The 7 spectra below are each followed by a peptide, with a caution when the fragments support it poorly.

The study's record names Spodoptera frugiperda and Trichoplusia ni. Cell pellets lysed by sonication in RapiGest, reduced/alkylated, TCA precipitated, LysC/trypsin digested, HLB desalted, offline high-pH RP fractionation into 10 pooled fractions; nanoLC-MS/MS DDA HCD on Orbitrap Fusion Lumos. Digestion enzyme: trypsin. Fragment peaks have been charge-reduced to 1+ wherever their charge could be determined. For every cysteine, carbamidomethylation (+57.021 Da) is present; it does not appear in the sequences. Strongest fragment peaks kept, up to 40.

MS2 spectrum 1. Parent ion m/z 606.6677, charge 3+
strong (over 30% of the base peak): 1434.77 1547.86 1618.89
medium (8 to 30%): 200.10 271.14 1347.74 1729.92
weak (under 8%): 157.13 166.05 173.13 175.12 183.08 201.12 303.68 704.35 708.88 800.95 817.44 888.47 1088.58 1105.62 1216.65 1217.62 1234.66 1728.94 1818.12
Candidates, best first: {"AQALSLESLALDQFRR": 0.99}
Fragment assignments:
mz,ion
175.12,y1
303.68,y4++
1105.62,y9
1234.66,y10
1347.74,y11
1434.77,y12
1547.86,y13
1618.89,y14
200.10,b2
271.14,b3
704.35,y5-NH3
817.44,y6-NH3
888.47,y7-NH3
1088.58,y9-NH3
1216.65,y10-H2O
1217.62,y10-NH3
708.88,y12-H2O++
800.95,y14-H2O++
1728.94,y15-H2O
1729.92,y15-NH3
183.08,b2-NH3
173.13,internal LS-CO
201.12,internal LS

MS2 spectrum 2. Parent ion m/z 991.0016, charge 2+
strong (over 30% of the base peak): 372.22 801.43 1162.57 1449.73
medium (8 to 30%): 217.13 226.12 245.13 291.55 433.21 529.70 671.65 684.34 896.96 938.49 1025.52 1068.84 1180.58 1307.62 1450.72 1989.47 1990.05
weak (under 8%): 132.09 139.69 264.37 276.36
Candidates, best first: {"TSPFVSTVHSHPGFQPQK": 0.90}
Fragment assignments:
mz,ion
372.22,y3
801.43,y7
938.49,y8
1025.52,y9
1162.57,y10
1449.73,y13
896.96,y16++
433.21,b4
1180.58,b11
217.13,internal PF-CO
226.12,internal QP
245.13,internal PF

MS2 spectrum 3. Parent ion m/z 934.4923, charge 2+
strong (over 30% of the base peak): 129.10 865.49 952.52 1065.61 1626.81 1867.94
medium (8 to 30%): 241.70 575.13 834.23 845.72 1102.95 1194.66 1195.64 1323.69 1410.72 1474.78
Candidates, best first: {"IKTDSEEISPSLFVFR": 0.90}
Fragment assignments:
mz,ion
865.49,y7
952.52,y8
1065.61,y9
1194.66,y10
1323.69,y11
1410.72,y12
1626.81,y14

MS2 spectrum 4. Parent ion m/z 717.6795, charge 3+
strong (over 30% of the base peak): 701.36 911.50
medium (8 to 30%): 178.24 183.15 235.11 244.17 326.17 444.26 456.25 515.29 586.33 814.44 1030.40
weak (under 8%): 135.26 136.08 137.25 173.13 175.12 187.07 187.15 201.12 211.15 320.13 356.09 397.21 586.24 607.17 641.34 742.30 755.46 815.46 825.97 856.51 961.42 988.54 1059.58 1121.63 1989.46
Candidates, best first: {"VTSFYDSDDPLPLDAAPTAR": 0.90}
Fragment assignments:
mz,ion
175.12,y1
444.26,y4
515.29,y5
586.33,y6
701.36,y7
814.44,y8
911.50,y9
456.25,y9++
1121.63,y11
201.12,b2
1030.40,b9
173.13,a2
183.15,internal PL-CO
187.07,internal DA
211.15,internal PL
235.11,internal SF
326.17,internal DPL
397.21,internal PLDA
136.08,imm(Y)

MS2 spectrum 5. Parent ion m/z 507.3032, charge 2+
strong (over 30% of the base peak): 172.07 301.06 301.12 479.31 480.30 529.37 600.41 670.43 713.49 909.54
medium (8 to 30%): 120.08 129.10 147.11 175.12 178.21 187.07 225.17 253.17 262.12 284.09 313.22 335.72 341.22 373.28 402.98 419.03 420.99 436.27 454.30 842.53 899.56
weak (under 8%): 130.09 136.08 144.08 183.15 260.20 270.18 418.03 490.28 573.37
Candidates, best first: {"NGELAGVLIK": 0.99}
Fragment assignments:
mz,ion
147.11,y1
260.20,y2
373.28,y3
529.37,y5
600.41,y6
713.49,y7
842.53,y8
899.56,y9
172.07,b2
301.12,b3
129.10,y1-H2O
130.09,y1-NH3
284.09,b3-NH3
144.08,a2
187.07,internal GE
270.18,internal GVL
341.22,internal LAGV

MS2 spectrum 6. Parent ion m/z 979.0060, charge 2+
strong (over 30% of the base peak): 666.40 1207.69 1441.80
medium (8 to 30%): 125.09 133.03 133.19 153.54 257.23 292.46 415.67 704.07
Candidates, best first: {"TSTPEPHDLLEAPPLSPR": 0.60}
Fragment assignments:
mz,ion
666.40,y6
1207.69,y11
1441.80,y13

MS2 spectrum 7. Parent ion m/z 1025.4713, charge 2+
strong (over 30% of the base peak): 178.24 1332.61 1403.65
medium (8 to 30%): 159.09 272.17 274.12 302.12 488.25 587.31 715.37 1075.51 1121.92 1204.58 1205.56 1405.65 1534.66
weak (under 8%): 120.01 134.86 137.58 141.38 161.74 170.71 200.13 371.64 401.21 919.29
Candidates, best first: {"LTDWMAGAESCLQSVEPR": 0.90}
Fragment assignments:
mz,ion
272.17,y2
401.21,y3
587.31,y5
715.37,y6
1075.51,y9
1204.58,y10
1332.61,y12
1403.65,y13
274.12,internal CL
159.09,imm(W)